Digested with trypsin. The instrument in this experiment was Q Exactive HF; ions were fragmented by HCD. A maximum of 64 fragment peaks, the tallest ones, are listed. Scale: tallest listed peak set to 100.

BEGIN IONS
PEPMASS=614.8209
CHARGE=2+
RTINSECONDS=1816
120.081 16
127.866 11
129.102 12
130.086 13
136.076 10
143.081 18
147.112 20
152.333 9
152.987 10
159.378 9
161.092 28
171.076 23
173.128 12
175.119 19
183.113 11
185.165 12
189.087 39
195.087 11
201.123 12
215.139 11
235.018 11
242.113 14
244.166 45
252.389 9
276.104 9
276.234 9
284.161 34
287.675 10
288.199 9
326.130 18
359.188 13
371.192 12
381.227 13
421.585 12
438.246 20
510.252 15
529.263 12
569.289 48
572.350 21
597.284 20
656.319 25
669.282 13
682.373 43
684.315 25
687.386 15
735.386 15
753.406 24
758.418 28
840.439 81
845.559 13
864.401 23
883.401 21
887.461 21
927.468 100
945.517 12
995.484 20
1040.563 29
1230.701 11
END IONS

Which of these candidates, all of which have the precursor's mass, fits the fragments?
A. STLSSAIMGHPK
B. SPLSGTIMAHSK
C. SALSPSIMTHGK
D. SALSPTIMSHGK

A, namely STLSSAIMGHPK.

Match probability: 0.99
Ions assigned:
y1-H2O	129.102
y1-NH3	130.086
y1	147.112
a2	161.092
b2-H2O	171.076
internal-LS-CO	173.128
internal-LS-H2O	183.113
b2	189.087
internal-GH	195.087
internal-LS	201.123
internal-TL	215.139
y2	244.166
b3-H2O	284.161
internal-MGH	326.130
b4-H2O	371.192
y3	381.227
y4	438.246
b6-H2O	529.263
y5	569.289
y6	682.373
y7	753.406
y8	840.439
y9	927.468
y10	1040.563